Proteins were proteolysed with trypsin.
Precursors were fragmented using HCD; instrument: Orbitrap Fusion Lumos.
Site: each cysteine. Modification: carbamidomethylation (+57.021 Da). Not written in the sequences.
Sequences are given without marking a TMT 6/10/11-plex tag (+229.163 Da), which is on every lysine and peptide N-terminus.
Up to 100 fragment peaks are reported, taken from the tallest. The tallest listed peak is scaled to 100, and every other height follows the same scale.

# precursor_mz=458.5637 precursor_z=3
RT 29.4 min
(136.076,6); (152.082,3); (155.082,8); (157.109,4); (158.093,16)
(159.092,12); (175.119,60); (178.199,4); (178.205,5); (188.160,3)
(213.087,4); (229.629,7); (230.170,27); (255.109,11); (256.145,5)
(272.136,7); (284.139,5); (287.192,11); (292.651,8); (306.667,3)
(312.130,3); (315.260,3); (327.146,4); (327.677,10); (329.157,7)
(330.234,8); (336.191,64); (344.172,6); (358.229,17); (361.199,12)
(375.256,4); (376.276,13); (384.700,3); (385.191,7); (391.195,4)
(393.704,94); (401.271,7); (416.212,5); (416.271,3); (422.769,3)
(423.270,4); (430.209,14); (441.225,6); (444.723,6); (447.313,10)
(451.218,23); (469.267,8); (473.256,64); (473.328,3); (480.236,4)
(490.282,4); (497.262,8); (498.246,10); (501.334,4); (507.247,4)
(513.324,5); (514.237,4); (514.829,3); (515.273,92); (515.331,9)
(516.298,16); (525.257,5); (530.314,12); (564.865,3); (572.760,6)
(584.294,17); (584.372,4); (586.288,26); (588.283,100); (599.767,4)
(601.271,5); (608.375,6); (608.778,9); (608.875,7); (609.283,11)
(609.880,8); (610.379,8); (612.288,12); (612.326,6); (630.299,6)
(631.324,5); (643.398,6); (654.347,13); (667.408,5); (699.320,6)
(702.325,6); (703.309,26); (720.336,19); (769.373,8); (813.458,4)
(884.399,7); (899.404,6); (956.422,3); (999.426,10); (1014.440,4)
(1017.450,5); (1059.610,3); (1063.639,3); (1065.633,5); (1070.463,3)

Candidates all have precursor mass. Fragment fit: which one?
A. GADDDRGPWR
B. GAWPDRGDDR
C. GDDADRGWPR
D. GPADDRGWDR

GADDDRGPWR (A).

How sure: near certain, 99%
Labelled peaks:
  588.283 b4
  393.704 y6^2
  515.273 y4
  473.256 b3
  336.191 y5^2
  175.119 y1
  230.170 tag ion
  703.309 b5
  451.218 y7^2
  358.229 b2
  158.093 y1-17
  430.209 b6^2
  654.347 y5-17
  361.199 y2
  159.092 immonium W
  287.192 b1
  327.677 y5-17^2
  999.426 y8-17
  498.246 y4-17
  330.234 a2
  497.262 y4-18
  769.373 y6-17
  155.082 GP internal
  385.191 y6-17^2
  229.629 y3^2
  884.399 y7-17
  329.157 DRG internal
  272.136 DR internal
  441.225 y3-17
  344.172 y2-17
  899.404 b7-17
  256.145 PW-28 internal
  284.139 PW internal
  507.247 b8^2
  157.109 y1-18
  1070.463 y9-17
  384.700 y6-18^2